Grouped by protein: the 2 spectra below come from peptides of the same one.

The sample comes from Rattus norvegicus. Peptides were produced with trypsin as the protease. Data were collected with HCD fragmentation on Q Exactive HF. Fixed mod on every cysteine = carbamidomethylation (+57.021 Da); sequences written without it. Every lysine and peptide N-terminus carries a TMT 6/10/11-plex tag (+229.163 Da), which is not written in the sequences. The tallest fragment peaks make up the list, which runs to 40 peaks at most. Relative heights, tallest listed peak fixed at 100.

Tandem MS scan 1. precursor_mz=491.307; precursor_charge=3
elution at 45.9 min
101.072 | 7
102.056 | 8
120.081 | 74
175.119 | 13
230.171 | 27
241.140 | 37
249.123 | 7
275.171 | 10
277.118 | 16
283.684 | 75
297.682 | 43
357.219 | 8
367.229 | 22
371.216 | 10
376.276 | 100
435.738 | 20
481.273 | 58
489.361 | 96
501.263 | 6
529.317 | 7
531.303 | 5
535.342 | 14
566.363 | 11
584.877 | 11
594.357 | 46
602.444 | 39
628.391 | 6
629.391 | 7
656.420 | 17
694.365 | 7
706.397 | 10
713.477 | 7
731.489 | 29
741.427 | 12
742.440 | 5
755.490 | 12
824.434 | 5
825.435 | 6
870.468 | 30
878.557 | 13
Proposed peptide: HNIFEILK, 99%
Peak assignments:
ion	m/z
imm(E)	102.056
imm(F)	120.081
whole tag	230.171
b2^2+	241.140
internal FE-CO	249.123
internal FE	277.118
b3^2+	297.682
b1	367.229
b4^2+	371.216
y1	376.276
b5^2+	435.738
b2	481.273
y2	489.361
a3	566.363
b3	594.357
y3	602.444
y4-H2O	713.477
y4	731.489
b4	741.427
b5	870.468
y5	878.557

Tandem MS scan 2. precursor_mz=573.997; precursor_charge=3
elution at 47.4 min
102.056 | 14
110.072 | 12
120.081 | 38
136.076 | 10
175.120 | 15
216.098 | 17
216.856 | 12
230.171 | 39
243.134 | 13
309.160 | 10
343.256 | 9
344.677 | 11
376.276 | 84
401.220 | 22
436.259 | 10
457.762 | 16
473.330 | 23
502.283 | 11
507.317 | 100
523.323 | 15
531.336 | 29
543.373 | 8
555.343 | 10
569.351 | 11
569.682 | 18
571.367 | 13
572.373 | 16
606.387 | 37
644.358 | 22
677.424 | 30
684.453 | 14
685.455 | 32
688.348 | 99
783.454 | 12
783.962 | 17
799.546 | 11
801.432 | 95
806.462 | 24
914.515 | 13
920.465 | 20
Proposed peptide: GSQADLIEAVMK, 99%
Peak assignments:
ion	m/z
imm(E)	102.056
internal SQ	216.098
whole tag	230.171
internal IE	243.134
y1	376.276
b3	502.283
y2	507.317
y3	606.387
y4	677.424
b5	688.348
b6	801.432
y5	806.462
b7	914.515

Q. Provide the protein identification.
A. Poly (ADP-ribose) polymerase family, member 9 (Parp9, A0A8I6AD67).

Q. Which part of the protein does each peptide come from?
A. HNIFEILK (133-140), GSQADLIEAVMK (660-671).

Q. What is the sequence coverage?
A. 20/930 residues (2%).